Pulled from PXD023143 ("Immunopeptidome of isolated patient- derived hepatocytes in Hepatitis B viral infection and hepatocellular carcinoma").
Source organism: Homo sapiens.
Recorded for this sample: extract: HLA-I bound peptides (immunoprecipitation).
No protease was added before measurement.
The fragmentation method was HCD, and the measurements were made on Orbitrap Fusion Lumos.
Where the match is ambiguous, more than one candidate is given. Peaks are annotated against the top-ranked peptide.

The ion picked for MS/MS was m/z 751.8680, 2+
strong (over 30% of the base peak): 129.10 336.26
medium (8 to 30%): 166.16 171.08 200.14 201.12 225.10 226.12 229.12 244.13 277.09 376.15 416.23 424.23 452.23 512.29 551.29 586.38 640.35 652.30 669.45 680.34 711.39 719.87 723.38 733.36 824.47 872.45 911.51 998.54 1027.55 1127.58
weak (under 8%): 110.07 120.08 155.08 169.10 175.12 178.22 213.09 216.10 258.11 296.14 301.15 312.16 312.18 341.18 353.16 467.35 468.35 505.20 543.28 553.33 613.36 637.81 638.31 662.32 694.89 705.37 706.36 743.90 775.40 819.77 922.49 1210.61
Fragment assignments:
175.12,y1
312.18,y2
512.29,y4
640.35,y5
711.39,y6
824.47,y7
911.51,y8
998.54,y9
1127.58,y10
637.81,y11++
229.12,b2
376.15,b3
505.20,b4
1210.61,y11-CH4SO
312.16,b3-CH4SO
201.12,a2
719.87,precursor-CH4SO++
110.07,imm H
638.31,y11++ 13C
Top candidate: DLM[Oxidation]ESSIAQSIHR
Reliability: very high
Calculated mass: 1501.7195 Da | Precursor error: +1.3 ppm | Observed mass: 1501.721 Da | Residues the ladder does not order: D1-L2, S10-I11